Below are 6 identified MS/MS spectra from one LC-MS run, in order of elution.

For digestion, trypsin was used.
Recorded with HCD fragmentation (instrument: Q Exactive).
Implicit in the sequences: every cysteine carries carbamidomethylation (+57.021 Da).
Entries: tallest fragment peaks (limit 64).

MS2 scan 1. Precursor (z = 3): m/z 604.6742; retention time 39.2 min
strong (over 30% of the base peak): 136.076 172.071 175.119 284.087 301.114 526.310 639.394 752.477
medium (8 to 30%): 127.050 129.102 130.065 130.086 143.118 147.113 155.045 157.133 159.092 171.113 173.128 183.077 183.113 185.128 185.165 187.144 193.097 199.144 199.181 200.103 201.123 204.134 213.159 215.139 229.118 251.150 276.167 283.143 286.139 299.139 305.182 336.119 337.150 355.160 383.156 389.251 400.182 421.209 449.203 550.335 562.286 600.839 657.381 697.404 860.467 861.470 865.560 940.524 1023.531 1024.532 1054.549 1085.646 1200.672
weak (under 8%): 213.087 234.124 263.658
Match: GNEVVLDGYILIHITR
Probability: 95%
Other candidates: none
Formula: C82H134N22O24 | Precursor mass error: +3.7 ppm | Explained intensity: 59% | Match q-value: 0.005 | Residues whose order the peaks leave open: G1-N2, G8-Y9
Fragment matches: 136.076 [imm(Y)], 155.045 [b2-NH3], 172.071 [b2], 175.119 [y1], 185.165 [VL-CO internal], 187.144 [IT-CO internal], 199.144 [VV internal], 201.123 [EV-CO internal], 213.159 [VL internal], 215.139 [IT internal], 229.118 [EV internal], 251.150 [IH internal], 263.658 [y4^2], 276.167 [y2], 284.087 [b3-NH3], 286.139 [LDG internal], 301.114 [b3], 336.119 [DGY internal], 383.156 [b4-NH3], 389.251 [y3], 400.182 [b4], 449.203 [LDGY internal], 526.310 [y4], 600.839 [y10^2], 639.394 [y5], 657.381 [y11^2], 752.477 [y6], 865.560 [y7], 1085.646 [y9], 1200.672 [y10]

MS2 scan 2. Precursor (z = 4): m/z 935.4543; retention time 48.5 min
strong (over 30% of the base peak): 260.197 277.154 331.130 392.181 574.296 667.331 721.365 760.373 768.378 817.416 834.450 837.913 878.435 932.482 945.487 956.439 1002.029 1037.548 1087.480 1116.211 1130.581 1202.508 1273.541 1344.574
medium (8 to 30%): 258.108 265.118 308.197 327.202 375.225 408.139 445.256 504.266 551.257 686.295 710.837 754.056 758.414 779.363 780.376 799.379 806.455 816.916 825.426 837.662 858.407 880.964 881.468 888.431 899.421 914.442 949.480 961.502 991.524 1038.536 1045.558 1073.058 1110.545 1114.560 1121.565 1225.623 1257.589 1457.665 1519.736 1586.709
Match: YLDPPLHEFLPTKDEDIKELAADMGMTYEDLK via the M+1 peak
Probability: 99%
Other candidates: none
Formula: C168H257N37O55S2 | Explained intensity: 50% | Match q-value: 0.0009 | Residues whose order the peaks leave open: Y1-L2, P4-L10, P11-D16, I17-K18, L31-K32
Fragment matches: 258.108 [AAD internal], 260.197 [y2], 265.118 [TY internal], 277.154 [b2], 308.197 [PPL internal], 327.202 [PTK internal], 375.225 [y3], 392.181 [b3], 408.139 [YED internal], 445.256 [PPLH internal], 504.266 [y4], 574.296 [PPLHE internal], 667.331 [y5], 686.295 [PTKDED internal], 721.365 [PPLHEF internal], 768.378 [y6], 899.421 [y7], 914.442 [y16^2], 956.439 [y8], 1087.480 [y9], 1116.211 [y29^3], 1202.508 [y10], 1225.623 [b10], 1273.541 [y11], 1344.574 [y12], 1457.665 [y13], 1586.709 [y14]

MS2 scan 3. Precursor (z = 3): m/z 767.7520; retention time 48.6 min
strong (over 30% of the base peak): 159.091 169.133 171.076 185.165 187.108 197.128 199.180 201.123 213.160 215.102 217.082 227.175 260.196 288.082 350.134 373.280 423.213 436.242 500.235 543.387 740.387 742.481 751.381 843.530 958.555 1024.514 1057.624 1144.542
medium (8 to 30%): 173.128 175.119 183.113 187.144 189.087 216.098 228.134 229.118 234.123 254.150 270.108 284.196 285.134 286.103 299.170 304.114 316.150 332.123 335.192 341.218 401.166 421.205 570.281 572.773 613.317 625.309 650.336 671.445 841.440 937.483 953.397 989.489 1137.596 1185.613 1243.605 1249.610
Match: WVHFGLTSTDVVDTAQGLLLK via the M+1 peak
Probability: 99%
Other candidates: none
Formula: C106H166N26O31 | Explained intensity: 42% | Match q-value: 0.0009 | Residues whose order the peaks leave open: W1-H3, G5-L6, S8-D10, G17-L18, L20-K21
Fragment matches: 159.091 [imm(W)], 187.144 [y3^2], 260.196 [y2], 284.196 [GLL internal], 286.103 [STD-H2O internal], 299.170 [QGL internal], 304.114 [STD internal], 316.150 [TDV internal], 373.280 [y3], 423.213 [b3], 543.387 [y5], 570.281 [b4], 572.773 [b10^2], 671.445 [y6], 740.387 [b6], 742.481 [y7], 841.440 [b7], 843.530 [y8], 958.555 [y9], 1057.624 [y10], 1144.542 [b10], 1243.605 [b11]

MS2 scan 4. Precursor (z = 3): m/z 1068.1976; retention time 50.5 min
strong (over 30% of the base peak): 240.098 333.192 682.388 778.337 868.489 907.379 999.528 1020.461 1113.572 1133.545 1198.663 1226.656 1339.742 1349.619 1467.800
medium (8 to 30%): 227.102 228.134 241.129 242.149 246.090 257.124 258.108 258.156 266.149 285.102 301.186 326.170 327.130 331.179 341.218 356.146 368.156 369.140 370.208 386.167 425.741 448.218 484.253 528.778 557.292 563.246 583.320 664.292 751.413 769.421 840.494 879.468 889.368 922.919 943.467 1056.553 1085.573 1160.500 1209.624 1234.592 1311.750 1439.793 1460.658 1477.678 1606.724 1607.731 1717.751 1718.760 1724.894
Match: TRPEVVSVMGGILQQEQDTLIENTDDWK via the M+1 peak
Probability: 99%
Other candidates: none
Formula: C137H221N37O49S | Explained intensity: 89% | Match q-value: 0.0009 | Residues whose order the peaks leave open: T1-R2, P3-E4, W27-K28
Fragment matches: 227.102 [PE internal], 228.134 [GGI internal], 240.098 [QE-H2O internal], 241.129 [b2-NH3], 242.149 [LQ internal], 246.090 [MGG internal], 257.124 [QQ internal], 258.108 [QE internal], 258.156 [b2], 326.170 [PEV internal], 333.192 [y2], 341.218 [GGIL internal], 368.156 [QQE-H2O internal], 370.208 [LQQ internal], 386.167 [QQE internal], 425.741 [b8-H2O^2], 448.218 [y3], 484.253 [b4], 528.778 [b10^2], 557.292 [b11^2], 563.246 [y4], 583.320 [b5], 664.292 [y5], 682.388 [b6], 751.413 [b7-H2O], 769.421 [b7], 778.337 [y6], 840.494 [a8], 868.489 [b8], 889.368 [y7-H2O], 907.379 [y7], 922.919 [y15-H2O^2], 999.528 [b9], 1020.461 [y8], 1056.553 [b10], 1085.573 [a11], 1113.572 [b11], 1133.545 [y9], 1198.663 [a12], 1209.624 [b12-NH3], 1226.656 [b12], 1234.592 [y10], 1311.750 [a13], 1339.742 [b13], 1349.619 [y11], 1460.658 [y12-NH3], 1467.800 [b14], 1477.678 [y12], 1606.724 [y13], 1607.731 [y13+i], 1717.751 [y14-NH3], 1718.760 [y14-NH3+i], 1724.894 [b16]

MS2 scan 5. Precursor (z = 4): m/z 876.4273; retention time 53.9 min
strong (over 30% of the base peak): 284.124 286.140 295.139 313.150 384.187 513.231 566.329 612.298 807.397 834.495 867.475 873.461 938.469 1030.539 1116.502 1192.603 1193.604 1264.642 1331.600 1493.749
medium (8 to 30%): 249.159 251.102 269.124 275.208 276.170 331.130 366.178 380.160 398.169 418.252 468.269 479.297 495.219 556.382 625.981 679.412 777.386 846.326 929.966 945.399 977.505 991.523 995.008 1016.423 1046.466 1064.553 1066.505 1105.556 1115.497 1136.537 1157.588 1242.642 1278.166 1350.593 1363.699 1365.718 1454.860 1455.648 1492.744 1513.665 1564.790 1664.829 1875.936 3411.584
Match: AVDYDVDHTVFSYIPNTAEVAYYGMLSGFKK via the M+2 peak
Probability: 99%
Other candidates: none
Formula: C162H234N36O49S | Explained intensity: 60% | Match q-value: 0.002 | Residues whose order the peaks leave open: A1-D3, Y4-T9, F11-Y13, P15-N16, T17-A18, G24-M25, G28-F29
Fragment matches: 251.102 [SY internal], 275.208 [y2], 276.170 [FK internal], 286.140 [b3], 295.139 [PNT-H2O internal], 313.150 [PNT internal], 380.160 [FSY-H2O internal], 384.187 [PNTA internal], 398.169 [FSY internal], 479.297 [y4], 513.231 [PNTAE internal], 566.329 [y5], 612.298 [PNTAEV internal], 625.981 [y17^3], 679.412 [y6], 867.475 [y8], 938.469 [y17^2], 995.008 [y18^2], 1016.423 [b9], 1030.539 [y9], 1115.497 [b10], 1116.502 [b10+i], 1193.604 [y10], 1264.642 [y11], 1331.600 [b12-H2O], 1363.699 [y12], 1492.744 [y13], 1493.749 [y13+i], 1664.829 [y15], 1875.936 [y17]

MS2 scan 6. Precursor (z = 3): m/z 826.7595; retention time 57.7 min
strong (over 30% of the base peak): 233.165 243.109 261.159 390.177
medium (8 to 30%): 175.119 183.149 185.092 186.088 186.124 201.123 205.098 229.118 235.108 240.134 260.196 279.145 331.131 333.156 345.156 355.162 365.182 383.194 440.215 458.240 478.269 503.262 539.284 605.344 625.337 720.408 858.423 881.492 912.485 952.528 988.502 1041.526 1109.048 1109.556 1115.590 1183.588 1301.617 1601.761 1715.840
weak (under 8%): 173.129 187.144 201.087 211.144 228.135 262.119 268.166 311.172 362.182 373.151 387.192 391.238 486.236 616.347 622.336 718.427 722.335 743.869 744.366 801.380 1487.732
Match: IFGGQFIIDGKEMESSLFSMIK via the M+1 peak
Probability: 99%
Other candidates: none
Formula: C113H177N25O33S2 | Explained intensity: 48% | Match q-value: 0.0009 | Residues whose order the peaks leave open: I1-F2, G3-Q5, F6-I8, G10-K11, E12-M13, S15-L17, I21-K22
Fragment matches: 233.165 [a2], 243.109 [GGQ internal], 260.196 [y2], 261.159 [b2], 262.119 [FGG internal], 333.156 [GQF internal], 390.177 [FGGQ internal], 391.238 [y3], 478.269 [y4], 486.236 [b5-NH3], 503.262 [b5], 625.337 [y5], 720.408 [y6-H2O], 743.869 [y13^2], 744.366 [y13^2+i], 801.380 [y14^2], 912.485 [y8], 1041.526 [y9], 1109.048 [y20^2], 1109.556 [y20^2+i], 1301.617 [y11], 1601.761 [y14]